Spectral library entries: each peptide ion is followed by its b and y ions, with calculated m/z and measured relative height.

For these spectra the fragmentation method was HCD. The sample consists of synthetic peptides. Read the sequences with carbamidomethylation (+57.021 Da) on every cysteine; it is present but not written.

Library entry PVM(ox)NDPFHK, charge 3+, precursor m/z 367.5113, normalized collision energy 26
147.113, 0.130 (y1)
197.128, 0.220 (b2)
264.650, 1.000 (y4++)
284.172, 0.370 (y2)
322.164, 0.040 (y5++)
344.164, 0.280 (b3)
431.240, 0.350 (y3)
452.703, 0.100 (y7++)
458.207, 0.280 (b4)
502.237, 0.090 (y8++)
528.293, 0.910 (y4)
573.234, 0.410 (b5)
643.320, 0.060 (y5)
757.363, 0.100 (y6)
904.398, 0.030 (y7)

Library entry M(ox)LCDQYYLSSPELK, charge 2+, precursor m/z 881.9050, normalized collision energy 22
147.113, 0.110 (y1)
260.197, 0.150 (y2)
261.127, 0.470 (b2)
389.239, 0.030 (y3)
421.157, 0.420 (b3)
486.292, 1.000 (y4)
536.184, 0.220 (b4)
573.324, 0.670 (y5)
660.356, 0.870 (y6)
664.243, 0.270 (b5)
751.845, 0.230 (y12++)
773.440, 0.560 (y7)
808.387, 0.030 (y13++)
827.306, 0.290 (b6)
936.504, 0.600 (y8)
990.370, 0.200 (b7)
1099.567, 0.360 (y9)
1103.454, 0.220 (b8)
1190.486, 0.120 (b9)
1227.626, 0.140 (y10)
1277.518, 0.090 (b10)
1342.652, 0.270 (y11)
1502.683, 0.390 (y12)
1615.767, 0.020 (y13)
1616.697, 0.040 (b13)

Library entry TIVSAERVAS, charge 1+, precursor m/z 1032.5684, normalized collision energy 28
215.139, 0.070 (b2)
314.207, 0.060 (b3)
401.239, 0.070 (b4)
432.257, 0.870 (y4)
632.336, 0.080 (y6)
719.368, 0.080 (y7)
757.420, 0.660 (b7)
856.489, 0.380 (b8)
927.526, 1.000 (b9)

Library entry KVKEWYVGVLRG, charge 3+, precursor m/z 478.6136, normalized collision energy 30
228.171, 0.020 (b2)
232.140, 0.010 (y2)
300.695, 0.050 (y6++)
336.197, 0.010 (b5++)
345.224, 0.090 (y3)
417.729, 0.080 (b6++)
444.293, 0.070 (y4)
467.263, 0.040 (b7++)
485.308, 0.010 (b4)
501.314, 1.000 (y5)
600.383, 0.340 (y6)
603.835, 0.030 (y10++)
653.369, 0.040 (y11++)
671.388, 0.030 (b5)
763.446, 0.050 (y7)
834.451, 0.090 (b6)
949.525, 0.010 (y8)